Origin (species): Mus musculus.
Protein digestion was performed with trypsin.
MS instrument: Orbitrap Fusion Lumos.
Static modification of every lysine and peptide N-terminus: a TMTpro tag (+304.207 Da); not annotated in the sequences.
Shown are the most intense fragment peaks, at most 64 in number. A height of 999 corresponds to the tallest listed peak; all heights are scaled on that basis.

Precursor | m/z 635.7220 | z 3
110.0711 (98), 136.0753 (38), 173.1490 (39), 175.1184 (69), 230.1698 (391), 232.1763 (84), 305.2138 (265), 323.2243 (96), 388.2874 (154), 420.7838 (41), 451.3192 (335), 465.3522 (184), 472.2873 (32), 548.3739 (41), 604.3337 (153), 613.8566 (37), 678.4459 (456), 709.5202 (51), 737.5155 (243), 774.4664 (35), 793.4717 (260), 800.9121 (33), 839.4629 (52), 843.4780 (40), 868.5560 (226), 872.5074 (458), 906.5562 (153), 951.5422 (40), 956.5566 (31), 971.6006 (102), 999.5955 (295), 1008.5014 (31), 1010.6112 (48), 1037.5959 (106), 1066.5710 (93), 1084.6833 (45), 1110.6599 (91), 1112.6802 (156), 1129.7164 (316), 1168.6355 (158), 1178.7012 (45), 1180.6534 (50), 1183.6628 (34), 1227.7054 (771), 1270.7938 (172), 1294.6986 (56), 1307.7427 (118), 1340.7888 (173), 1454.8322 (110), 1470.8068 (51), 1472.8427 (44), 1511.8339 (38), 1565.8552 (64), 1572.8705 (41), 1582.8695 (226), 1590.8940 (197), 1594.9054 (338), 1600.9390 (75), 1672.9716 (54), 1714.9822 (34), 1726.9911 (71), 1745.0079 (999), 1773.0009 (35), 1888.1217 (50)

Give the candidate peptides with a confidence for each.
KMMLDLNK
Probability correct: 0.99
Could also be: n/a

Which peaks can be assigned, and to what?
305.2138	whole tag
451.3192	y1
678.4459	y3
709.5202	a1
737.5155	b1
793.4717	y4
868.5560	b2
906.5562	y5
971.6006	a3
999.5955	b3
1037.5959	y6
1084.6833	a4
1112.6802	b4
1168.6355	y7
1227.7054	b5
1340.7888	b6
1454.8322	b7

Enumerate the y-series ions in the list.
y1, y3, y4, y5, y6 and y7.

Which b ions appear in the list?
b1, b2, b3, b4, b5, b6 and b7.